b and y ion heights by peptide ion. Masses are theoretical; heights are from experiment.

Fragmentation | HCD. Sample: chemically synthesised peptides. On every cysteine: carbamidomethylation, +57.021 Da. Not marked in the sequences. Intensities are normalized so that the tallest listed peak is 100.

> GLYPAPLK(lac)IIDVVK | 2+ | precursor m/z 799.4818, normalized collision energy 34
147.113	29	y1
171.113	16	b2
246.181	13	y2
334.176	11	b3
345.250	10	y3
431.229	6	b4
460.277	15	y4
548.852	100	y9²⁺
573.361	14	y5
584.371	11	y10²⁺
632.897	18	y11²⁺
686.445	20	y6
714.429	7	y12²⁺
886.561	31	y7
999.645	14	y8
1096.698	91	y9
1167.735	19	y10
1264.787	59	y11

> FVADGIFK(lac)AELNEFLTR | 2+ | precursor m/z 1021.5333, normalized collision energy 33
175.119	63	y1
247.144	36	b2
276.167	10	y2
318.181	20	b3
389.251	6	y3
433.208	12	b4
490.230	10	b5
536.319	23	y4
665.362	9	y5
779.405	24	y6
892.489	27	y7
1021.531	67	y8
1021.535	67	b9
1092.568	96	y9
1292.684	55	y10
1439.753	100	y11
1609.858	18	y13
1724.885	6	y14
1795.922	9	y15

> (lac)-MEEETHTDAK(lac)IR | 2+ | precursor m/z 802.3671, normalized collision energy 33
175.119	30	y1
288.203	7	y2
456.749	45	y7²⁺
488.319	10	y3
559.356	57	y4
674.383	31	y5
775.431	89	y6
912.490	100	y7
1045.378	9	b8
1116.415	6	b9

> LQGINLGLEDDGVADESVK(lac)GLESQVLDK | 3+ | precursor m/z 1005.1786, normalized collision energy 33
147.113	54	y1
242.150	51	b2
299.171	100	b3
412.255	19	b4
639.382	13	b6
696.404	54	b7
809.488	37	b8
938.531	53	b9
1168.584	16	b11
1206.592	13	b23²⁺
1376.698	11	b26²⁺
1689.854	13	y15

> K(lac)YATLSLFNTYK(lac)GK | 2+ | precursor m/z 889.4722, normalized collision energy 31
147.113	69	y1
204.134	44	y2
364.187	82	b2
404.250	44	y3
425.239	1	b7²⁺
435.224	100	b3
465.240	5	y7²⁺
536.271	14	b4
565.298	7	y9²⁺
567.314	24	y4
668.361	21	y5
672.364	3	y11²⁺
782.404	40	y6
929.473	39	y7
996.540	9	b8
1129.589	68	y9
1211.631	13	b10
1242.673	4	y10
1414.758	8	y12
1631.832	2	b13

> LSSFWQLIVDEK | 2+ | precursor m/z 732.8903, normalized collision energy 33
147.113	21	y1
201.123	40	b2
276.155	68	y2
288.155	12	b3
391.182	70	y3
435.224	5	b4
490.251	87	y4
515.782	3	y8²⁺
603.335	61	y5
621.303	11	b5
716.419	88	y6
749.362	16	b6
844.477	65	y7
862.446	8	b7
975.530	3	b8
1030.557	100	y8
1177.625	26	y9
1264.657	37	y10
1351.689	28	y11

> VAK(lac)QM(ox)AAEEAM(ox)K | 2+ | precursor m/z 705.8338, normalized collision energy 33
147.113	22	y1
171.113	25	b2
294.148	35	y2
365.185	36	y3
371.229	100	b3
494.228	36	y4
499.287	13	b4
520.723	5	y9²⁺
559.263	14	b10²⁺
620.781	39	y10²⁺
623.271	39	y5
646.323	8	b5
656.300	4	y11²⁺
694.308	46	y6
717.360	7	b6
765.345	69	y7
788.397	6	b7
912.380	65	y8
917.440	3	b8
1040.439	56	y9
1117.519	3	b10
1240.555	16	y10
1311.592	4	y11

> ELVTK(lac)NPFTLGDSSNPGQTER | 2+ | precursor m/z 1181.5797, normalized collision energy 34
175.119	13	y1
243.134	19	b2
304.162	5	y2
342.202	7	b3
405.209	12	y3
443.250	8	b4
533.268	3	y4
590.289	3	y5
643.366	6	b5
687.342	51	y6
757.409	4	b6
801.385	8	y7
803.379	3	y15²⁺
888.417	9	y8
975.449	50	y9
1090.476	13	y10
1147.497	76	y11
1260.582	35	y12
1361.629	33	y13
1508.698	10	y14
1605.750	100	y15
1719.793	27	y16
1919.909	4	y17

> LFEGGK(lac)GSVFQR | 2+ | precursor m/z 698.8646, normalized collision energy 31
175.119	26	y1
261.160	62	b2
303.178	12	y2
390.202	7	b3
447.246	8	y7²⁺
450.246	32	y3
474.245	1	b9²⁺
475.756	1	y8²⁺
504.267	7	y9²⁺
549.314	15	y4
568.788	3	y10²⁺
636.346	18	y5
642.323	5	y11²⁺
693.368	100	y6
704.361	2	b6
761.383	1	b7
848.415	1	b8
893.484	14	y7
947.483	1	b9
950.505	21	y8
1007.527	94	y9
1094.552	1	b10
1136.569	71	y10
1283.638	7	y11